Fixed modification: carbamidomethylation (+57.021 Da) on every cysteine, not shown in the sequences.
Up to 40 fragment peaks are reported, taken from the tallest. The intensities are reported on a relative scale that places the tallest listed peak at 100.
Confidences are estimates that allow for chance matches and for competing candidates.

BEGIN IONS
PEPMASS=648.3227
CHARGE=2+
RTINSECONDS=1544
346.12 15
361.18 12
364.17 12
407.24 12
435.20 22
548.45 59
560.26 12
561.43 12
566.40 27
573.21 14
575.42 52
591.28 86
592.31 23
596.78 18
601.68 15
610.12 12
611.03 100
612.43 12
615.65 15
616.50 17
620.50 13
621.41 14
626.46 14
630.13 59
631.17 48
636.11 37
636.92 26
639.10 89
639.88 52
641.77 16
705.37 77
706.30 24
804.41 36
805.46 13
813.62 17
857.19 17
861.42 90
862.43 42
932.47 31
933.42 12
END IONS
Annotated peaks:
591.28 y6
804.41 y8
861.42 y9
932.47 y10
548.45 y11(2+)
364.17 b3
435.20 b4
705.37 b7
575.42 b11(2+)
611.03 b12(2+)
346.12 b3-H2O
407.24 a4
639.10 p-H2O(2+)
592.31 y6 iso1
706.30 b7 iso1
805.46 y8 iso1
862.43 y9 iso1
933.42 y10 iso1
Shortlist:
#1 LSYAGGRPPSYAG: firm, 99%
Formula: C58H86N16O18
Precursor mass error: +0.2 ppm
Share of listed intensity explained: 62%
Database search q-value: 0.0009
Measured neutral mass: 1294.631 Da
Termini: one end was not made by the enzyme
Order not shown by the fragments: L1-S2, G6-R7, P8-Y11

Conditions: Recorded for this sample: run type: standard; material: synthetic tryptic peptide pool. Mass spectrometer Orbitrap Fusion ETD, fragmentation CID. Fragment tolerance: 0.5 m/z. Material: synthetic peptides.